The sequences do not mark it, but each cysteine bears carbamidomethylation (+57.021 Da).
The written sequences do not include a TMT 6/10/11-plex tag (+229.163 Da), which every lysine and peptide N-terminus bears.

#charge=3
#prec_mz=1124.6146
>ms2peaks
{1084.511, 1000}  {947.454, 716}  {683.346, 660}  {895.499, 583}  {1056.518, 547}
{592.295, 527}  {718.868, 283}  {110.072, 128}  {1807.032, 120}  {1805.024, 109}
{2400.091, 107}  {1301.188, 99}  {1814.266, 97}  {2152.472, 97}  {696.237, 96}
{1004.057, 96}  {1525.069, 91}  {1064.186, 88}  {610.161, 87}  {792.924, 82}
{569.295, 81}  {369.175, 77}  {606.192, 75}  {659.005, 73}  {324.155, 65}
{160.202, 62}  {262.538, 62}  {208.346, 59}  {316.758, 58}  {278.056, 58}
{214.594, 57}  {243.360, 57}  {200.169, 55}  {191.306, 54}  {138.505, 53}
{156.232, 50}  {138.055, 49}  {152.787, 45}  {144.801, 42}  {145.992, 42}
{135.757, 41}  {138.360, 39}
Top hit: DSSLEADHVISAIPASVLSELLPAEAAPLAR, 60%
Labelled peaks: [(895.50, "y9"), (1805.02, "y18"), (947.45, "b7"), (1084.51, "b8"), (592.30, "b9 2+"), (683.35, "b11-H2O 2+"), (718.87, "b12-H2O 2+"), (1056.52, "a8"), (369.18, "PAEA internal"), (110.07, "imm. H")]

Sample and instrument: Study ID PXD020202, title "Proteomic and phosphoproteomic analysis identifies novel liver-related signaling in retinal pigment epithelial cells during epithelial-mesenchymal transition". Organism of origin: Homo sapiens. Conditions of this sample: strain: hiPSC-derived retinal pigment epithelium (from IMR-90 fibroblast iPSCs); material: cells. Proteins were digested with trypsin. The instrument was Q Exactive. Charge deconvolution was applied to those fragments whose charge was readable.